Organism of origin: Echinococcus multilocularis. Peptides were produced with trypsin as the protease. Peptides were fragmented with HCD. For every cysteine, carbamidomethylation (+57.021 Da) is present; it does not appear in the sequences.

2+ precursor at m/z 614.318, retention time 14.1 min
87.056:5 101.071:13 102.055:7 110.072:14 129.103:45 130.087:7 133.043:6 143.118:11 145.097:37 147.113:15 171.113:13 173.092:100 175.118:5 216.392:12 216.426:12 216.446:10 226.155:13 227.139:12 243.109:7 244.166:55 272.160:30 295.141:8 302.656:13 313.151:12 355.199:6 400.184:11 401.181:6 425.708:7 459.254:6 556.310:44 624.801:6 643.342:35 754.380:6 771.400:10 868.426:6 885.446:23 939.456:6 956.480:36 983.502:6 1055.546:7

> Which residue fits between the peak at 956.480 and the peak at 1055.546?
It works out to 99.066, which fits valine (V) (residue mass 99.068).

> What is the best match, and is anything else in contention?
TAVANQSPSQPK (prob. 99%)

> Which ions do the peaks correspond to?
m/z 87.056: immonium N
m/z 101.071: immonium Q
m/z 129.103: y1-H2O
m/z 130.087: y1-NH3
m/z 143.118: internal AV-CO
m/z 145.097: a2
m/z 147.113: y1
m/z 171.113: internal AV
m/z 173.092: b2
m/z 226.155: y2-H2O
m/z 227.139: y2-NH3
m/z 243.109: internal NQ
m/z 244.166: y2
m/z 272.160: b3
m/z 295.141: internal QSP-H2O
m/z 313.151: internal QSP
m/z 355.199: y3-NH3
m/z 400.184: internal QSPS
m/z 401.181: internal ANQS
m/z 459.254: y4
m/z 556.310: y5
m/z 643.342: y6
m/z 754.380: y7-NH3
m/z 771.400: y7
m/z 885.446: y8
m/z 939.456: y9-NH3
m/z 956.480: y9
m/z 1055.546: y10

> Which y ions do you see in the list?
y1, y2, y4, y5, y6, y7, y8, y9 and y10.

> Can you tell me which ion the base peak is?
The peak at m/z 173.092 belongs to b2, i.e. the first 2 residues (TA), charge 1+.

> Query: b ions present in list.
b2 and b3.

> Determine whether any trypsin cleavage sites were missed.
Zero.